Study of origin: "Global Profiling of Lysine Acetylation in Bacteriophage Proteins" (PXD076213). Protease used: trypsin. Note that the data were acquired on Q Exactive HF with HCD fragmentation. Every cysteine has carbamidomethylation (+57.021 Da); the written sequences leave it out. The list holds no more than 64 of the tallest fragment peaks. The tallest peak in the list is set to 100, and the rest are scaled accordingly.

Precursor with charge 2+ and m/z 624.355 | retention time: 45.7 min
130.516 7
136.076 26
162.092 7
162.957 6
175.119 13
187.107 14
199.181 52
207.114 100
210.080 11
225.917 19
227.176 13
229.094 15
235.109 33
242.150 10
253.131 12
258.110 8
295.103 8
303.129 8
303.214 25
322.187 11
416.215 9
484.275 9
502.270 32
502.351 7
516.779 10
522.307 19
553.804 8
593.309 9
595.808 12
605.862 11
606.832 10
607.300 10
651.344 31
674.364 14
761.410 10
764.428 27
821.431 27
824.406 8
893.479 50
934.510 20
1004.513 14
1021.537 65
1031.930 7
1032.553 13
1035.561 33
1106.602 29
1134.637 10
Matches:
* IIQELESIFR (50%)
* IIQELESLFR (50%)
Neutral mass: 1246.695 Da
Matched peaks for the first candidate: 175.119 is y1, 322.187 is y2, 522.307 is y4, 651.344 is y5, 764.428 is y6, 893.479 is y7, 1021.537 is y8, 1134.637 is y9, 227.176 is b2, 484.275 is b4, 1004.513 is y8-NH3, 502.270 is y8-H2O²⁺, 199.181 is a2
Probable second peptide in the scan: SFISTNLATIFAQGDKR [z=3] - 235.109 is b2, 303.214 is y2, 674.364 is y6, 821.431 is y7, 934.510 is y8, 1035.561 is y9, 1106.602 is y10